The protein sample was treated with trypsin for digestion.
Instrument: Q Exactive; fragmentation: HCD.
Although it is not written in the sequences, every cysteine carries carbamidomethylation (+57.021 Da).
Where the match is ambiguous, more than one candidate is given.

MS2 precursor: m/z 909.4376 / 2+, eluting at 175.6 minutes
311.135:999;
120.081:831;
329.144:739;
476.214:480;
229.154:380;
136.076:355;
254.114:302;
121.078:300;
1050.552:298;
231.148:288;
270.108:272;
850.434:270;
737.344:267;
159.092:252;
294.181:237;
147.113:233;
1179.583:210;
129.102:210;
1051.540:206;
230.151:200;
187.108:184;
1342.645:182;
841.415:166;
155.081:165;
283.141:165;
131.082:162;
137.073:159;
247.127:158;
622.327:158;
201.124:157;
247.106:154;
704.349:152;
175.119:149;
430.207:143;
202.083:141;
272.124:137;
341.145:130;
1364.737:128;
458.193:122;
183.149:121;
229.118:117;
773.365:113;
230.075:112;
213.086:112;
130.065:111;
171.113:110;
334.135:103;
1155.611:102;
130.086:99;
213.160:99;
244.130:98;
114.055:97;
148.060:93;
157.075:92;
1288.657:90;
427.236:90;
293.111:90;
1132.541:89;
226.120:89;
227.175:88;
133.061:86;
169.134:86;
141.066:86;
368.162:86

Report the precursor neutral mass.
M = (m/z − 1.00728) × 2 = 1816.861 Da.

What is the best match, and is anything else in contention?
(ac)-AGTGFYESILDNDVFK (99%)

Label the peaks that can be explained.
114.055 is b1; 120.081 is immonium F; 129.102 is y1-H2O; 130.086 is y1-NH3; 136.076 is immonium Y; 147.113 is y1; 201.124 is SI internal; 202.083 is DN-CO internal; 227.175 is IL internal; 229.118 is LD internal; 230.075 is DN internal; 244.130 is a3; 254.114 is b3-H2O; 272.124 is b3; 293.111 is YE internal; 294.181 is y2; 311.135 is b4-H2O; 329.144 is b4; 368.162 is GFY internal; 476.214 is b5; 622.327 is y5; 737.344 is y6; 850.434 is y7; 1050.552 is y9; 1179.583 is y10; 1342.645 is y11

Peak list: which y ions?
y1, y2, y5, y6, y7, y9, y10 and y11.

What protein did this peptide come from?
NADP-dependent glyceraldehyde-3-phosphate dehydrogenase (ALDH11A5, Q6RCS1), residues 2 to 17; it is shared, with other genes numbering 1.